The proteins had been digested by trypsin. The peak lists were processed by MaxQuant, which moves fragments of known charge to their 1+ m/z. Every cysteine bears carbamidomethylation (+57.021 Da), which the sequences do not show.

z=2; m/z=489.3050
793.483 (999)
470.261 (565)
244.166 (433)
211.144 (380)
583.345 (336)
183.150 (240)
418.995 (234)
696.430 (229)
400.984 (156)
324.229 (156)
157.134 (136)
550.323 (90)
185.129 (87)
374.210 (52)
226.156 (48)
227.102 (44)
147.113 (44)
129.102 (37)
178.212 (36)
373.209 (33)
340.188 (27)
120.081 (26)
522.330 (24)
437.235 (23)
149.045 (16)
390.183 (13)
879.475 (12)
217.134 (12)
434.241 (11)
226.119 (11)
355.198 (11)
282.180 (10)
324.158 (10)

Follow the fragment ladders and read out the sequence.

The precursor ion (m/z 489.3050, charge 2+) has a neutral mass of 976.595 Da.

y ladder (C-terminus first), start = water + proton (19.018):
y1 147.113: +128.095 = K
y2 244.166: +97.053 = P
y3 373.209: +129.043 = E
y4 470.261: +97.052 = P
y5 583.345: +113.084 = L/I
y6 696.430: +113.085 = L/I
y7 793.483: +97.053 = P
Last y ion to whole peptide (MH+): 184.12 = maybe A + L/I; order not shown

b series from the N-terminal end, starting value H+ (1.007):
b2 185.129: +184.122 = maybe A + L/I; order not shown
b3 282.180: +97.051 = P

Combined: [184.122 Da]PLLPEPK. These steps give only the mass of each gap. L = Leu or Ile.

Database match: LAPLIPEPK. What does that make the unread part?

184.122 = LA (calculated 184.121)
Whole peptide: calculated 976.596 Da, measured 976.595.

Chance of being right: 99%
Assigned peaks: 129.102 y1-H2O; 147.113 y1; 157.134 a2; 183.150 int(PL-CO); 185.129 b2; 211.144 int(PL); 226.156 y2-H2O; 227.102 int(PE); 244.166 y2; 282.180 b3; 324.158 int(PEP); 324.229 int(PLI); 340.188 int(IPE); 355.198 y3-H2O; 373.209 y3; 470.261 y4; 550.323 int(PLIPE); 583.345 y5; 696.430 y6; 793.483 y7